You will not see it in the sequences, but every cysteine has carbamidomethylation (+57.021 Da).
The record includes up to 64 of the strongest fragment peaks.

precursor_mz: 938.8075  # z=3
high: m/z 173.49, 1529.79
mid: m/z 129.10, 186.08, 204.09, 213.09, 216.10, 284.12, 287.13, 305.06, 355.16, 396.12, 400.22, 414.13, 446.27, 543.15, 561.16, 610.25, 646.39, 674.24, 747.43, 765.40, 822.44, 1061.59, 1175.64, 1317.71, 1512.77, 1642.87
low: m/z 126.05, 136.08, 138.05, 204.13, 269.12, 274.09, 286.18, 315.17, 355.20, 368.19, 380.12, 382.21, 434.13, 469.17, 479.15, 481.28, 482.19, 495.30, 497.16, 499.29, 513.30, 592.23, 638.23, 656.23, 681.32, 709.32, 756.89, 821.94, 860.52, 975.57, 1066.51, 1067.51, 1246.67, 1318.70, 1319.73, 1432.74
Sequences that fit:
1) N(-17.03)GDSGM(+15.99)LVNTALLPDAANSNITSIGGKGK, 70%
Measured neutral mass: 2813.401 Da
Marked peaks: 129.10 [y1-18], 204.13 [y2], 213.09 [internal PD], 216.10 [internal NT], 269.12 [internal NTA-18], 284.12 [internal PDA], 286.18 [internal TAL], 287.13 [internal NTA], 315.17 [internal VNT], 355.16 [internal PDAA], 396.12 [b5-18], 400.22 [internal NTAL], 414.13 [b5], 446.27 [y5], 497.16 [b6-64], 543.15 [b6-18], 561.16 [b6], 610.25 [b7-64], 646.39 [y7], 656.23 [b7-18], 674.24 [b7], 709.32 [b8-64], 747.43 [y8], 756.89 [y16-17(2+)], 765.40 [y16(2+)], 821.94 [y17(2+)], 822.44 [y17(2+) 13C], 860.52 [y9], 1061.59 [y11], 1175.64 [y12], 1246.67 [y13], 1317.71 [y14], 1432.74 [y15], 1512.77 [y16-17], 1529.79 [y16], 1642.87 [y17]

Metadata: Digestion: trypsin. The mass spectrometer used was Orbitrap Fusion, with HCD as the fragmentation method.